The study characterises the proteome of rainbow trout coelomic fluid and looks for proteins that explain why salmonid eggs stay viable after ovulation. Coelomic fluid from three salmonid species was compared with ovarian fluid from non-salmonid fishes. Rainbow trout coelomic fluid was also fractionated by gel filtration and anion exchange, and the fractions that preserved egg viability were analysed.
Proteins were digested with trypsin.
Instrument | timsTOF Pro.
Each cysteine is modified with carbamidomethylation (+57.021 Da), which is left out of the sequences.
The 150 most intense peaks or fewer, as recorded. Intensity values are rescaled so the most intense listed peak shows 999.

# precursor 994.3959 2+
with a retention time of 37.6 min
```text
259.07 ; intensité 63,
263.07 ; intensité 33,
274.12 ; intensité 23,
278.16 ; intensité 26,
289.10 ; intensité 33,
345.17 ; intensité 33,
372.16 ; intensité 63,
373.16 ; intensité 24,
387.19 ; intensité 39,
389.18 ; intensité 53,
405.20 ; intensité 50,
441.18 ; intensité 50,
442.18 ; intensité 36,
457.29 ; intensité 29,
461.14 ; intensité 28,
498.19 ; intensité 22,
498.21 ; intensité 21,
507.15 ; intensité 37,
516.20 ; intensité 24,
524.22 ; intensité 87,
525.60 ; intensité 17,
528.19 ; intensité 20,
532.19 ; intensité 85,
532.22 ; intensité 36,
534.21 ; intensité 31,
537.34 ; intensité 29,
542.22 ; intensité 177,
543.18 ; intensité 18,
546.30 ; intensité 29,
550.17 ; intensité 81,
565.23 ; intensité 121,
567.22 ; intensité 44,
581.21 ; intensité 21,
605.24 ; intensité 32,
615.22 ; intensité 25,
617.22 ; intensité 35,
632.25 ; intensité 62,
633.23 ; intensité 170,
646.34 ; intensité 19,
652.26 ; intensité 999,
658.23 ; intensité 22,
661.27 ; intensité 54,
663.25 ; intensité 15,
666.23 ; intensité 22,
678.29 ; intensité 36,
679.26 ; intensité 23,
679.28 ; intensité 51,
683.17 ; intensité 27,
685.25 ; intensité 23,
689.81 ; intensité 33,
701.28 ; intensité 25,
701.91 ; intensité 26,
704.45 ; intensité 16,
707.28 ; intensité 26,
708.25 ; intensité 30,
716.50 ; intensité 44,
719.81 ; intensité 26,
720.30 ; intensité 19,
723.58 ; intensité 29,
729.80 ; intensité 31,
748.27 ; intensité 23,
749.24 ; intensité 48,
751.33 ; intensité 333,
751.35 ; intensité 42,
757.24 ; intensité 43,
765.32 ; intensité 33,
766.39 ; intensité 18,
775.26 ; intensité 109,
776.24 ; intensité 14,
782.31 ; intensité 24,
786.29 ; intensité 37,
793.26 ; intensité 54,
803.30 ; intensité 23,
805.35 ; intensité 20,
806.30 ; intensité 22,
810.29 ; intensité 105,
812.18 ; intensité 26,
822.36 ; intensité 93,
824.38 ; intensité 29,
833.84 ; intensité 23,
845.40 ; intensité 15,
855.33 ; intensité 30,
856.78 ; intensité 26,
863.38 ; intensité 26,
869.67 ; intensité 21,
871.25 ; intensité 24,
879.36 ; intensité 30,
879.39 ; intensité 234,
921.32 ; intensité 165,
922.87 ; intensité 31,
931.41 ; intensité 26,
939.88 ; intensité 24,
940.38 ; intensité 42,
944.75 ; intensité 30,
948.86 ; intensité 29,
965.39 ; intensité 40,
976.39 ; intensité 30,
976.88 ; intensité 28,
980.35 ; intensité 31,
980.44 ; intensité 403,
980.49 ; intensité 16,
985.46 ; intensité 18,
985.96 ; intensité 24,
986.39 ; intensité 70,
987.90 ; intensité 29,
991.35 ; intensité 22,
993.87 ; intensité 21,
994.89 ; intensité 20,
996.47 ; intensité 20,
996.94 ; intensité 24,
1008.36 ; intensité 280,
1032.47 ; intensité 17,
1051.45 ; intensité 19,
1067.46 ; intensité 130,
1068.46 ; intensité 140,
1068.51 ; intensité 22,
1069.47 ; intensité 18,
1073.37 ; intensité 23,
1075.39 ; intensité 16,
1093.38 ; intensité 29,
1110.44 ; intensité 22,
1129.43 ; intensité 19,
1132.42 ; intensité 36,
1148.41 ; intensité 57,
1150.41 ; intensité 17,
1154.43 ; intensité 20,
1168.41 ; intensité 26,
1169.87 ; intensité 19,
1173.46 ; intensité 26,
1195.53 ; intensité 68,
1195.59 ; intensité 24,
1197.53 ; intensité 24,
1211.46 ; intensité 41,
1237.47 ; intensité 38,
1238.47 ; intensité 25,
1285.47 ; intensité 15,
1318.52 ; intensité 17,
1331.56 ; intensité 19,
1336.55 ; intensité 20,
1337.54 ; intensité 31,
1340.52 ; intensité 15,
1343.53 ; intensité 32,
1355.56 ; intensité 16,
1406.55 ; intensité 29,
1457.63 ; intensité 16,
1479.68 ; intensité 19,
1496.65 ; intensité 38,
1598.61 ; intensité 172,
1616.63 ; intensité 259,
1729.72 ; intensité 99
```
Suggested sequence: [Gln->pyro-Glu]-QM[Oxidation]LCTCQSTGAVSCEEK (99%)
Molecular formula: C76H126N22O32S4 | Precursor mass error: -0.9 ppm | Share of listed intensity explained: 59% | Cleavages seen: 13 of 16 | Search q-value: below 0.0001 | Source protein: Fibronectin (LOC100380696, A0ABM3D8R4) | Residues: 337-353 | Stretches of unproven order: Q1-M2, E15-K17
Peak assignments:
| m/z | ion |
|---|---|
| 405.20 | y3 |
| 565.23 | y4 |
| 652.26 | y5 |
| 751.33 | y6 |
| 822.36 | y7 |
| 879.39 | y8 |
| 980.44 | y9 |
| 1067.46 | y10 |
| 1195.53 | y11 |
| 1355.56 | y12 |
| 678.29 | y12++ |
| 1616.63 | y14 |
| 1729.72 | y15 |
| 259.07 | b2 |
| 372.16 | b3 |
| 532.19 | b4 |
| 633.23 | b5 |
| 793.26 | b6 |
| 921.32 | b7 |
| 1008.36 | b8 |
| 1237.47 | b11 |
| 1336.55 | b12 |
| 387.19 | y3-H2O |
| 1337.54 | y12-H2O |
| 719.81 | y13-H2O++ |
| 720.30 | y13-NH3++ |
| 1598.61 | y14-H2O |
| 615.22 | b5-H2O |
| 775.26 | b6-H2O |
| 776.24 | b6-NH3 |
| 1148.41 | b10-H2O |
| 1173.46 | b11-CH4SO |
| 1318.52 | b12-H2O |
| 1406.55 | b13-NH3 |
| 605.24 | a5 |
| 274.12 | internal LC |
| 289.10 | internal CQ |
| 550.17 | internal CTCQ |
| 373.16 | b3 13C |
| 1068.46 | y10 13C |
| 1069.47 | y10 13C2 |
| 1238.47 | b11 13C |